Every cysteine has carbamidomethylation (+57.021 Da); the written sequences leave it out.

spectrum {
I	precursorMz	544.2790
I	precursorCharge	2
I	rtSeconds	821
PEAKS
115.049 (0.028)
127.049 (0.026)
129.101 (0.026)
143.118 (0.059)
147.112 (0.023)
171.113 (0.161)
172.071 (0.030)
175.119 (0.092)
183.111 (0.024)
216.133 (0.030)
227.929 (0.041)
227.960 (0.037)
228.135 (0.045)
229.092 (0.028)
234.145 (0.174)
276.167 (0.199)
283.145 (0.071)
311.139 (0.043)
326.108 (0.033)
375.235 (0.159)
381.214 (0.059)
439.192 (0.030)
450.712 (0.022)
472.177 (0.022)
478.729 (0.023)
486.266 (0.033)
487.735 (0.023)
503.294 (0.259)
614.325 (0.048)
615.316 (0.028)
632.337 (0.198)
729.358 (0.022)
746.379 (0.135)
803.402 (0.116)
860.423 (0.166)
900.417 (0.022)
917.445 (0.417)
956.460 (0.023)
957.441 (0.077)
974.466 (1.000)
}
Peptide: LNNNQDKNK [confident, 99%]
PTMs: none
Molecular formula: C43H74N16O17
Calculated mass: 1086.5418 Da
Bond coverage: 5 of 8
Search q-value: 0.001
Order not fixed by the main ion series: Q5-N8
Peak assignments: 147.11 y1, 632.34 y5, 746.38 y6, 860.42 y7, 974.47 y8, 487.74 y8^2, 228.14 b2, 129.10 y1-H2O, 486.27 y4-H2O, 614.33 y5-H2O, 615.32 y5-NH3, 729.36 y6-NH3, 956.46 y8-H2O, 957.44 y8-NH3, 478.73 y8-H2O^2, 439.19 b4-NH3, 229.09 int(NN), 472.18 int(NNQD)

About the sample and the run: Organisms in this study: Mus musculus and Heterocephalus glaber. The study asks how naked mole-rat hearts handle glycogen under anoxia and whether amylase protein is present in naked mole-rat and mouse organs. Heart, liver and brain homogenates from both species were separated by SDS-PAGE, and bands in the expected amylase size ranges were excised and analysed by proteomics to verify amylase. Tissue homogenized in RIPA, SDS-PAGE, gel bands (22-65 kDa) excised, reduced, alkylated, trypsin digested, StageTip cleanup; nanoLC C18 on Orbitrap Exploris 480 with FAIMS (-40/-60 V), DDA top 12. Sample conditions: extract: in-gel tryptic digest. For digestion, trypsin was used. The instrument in this experiment was Orbitrap Exploris 480; ions were fragmented by HCD.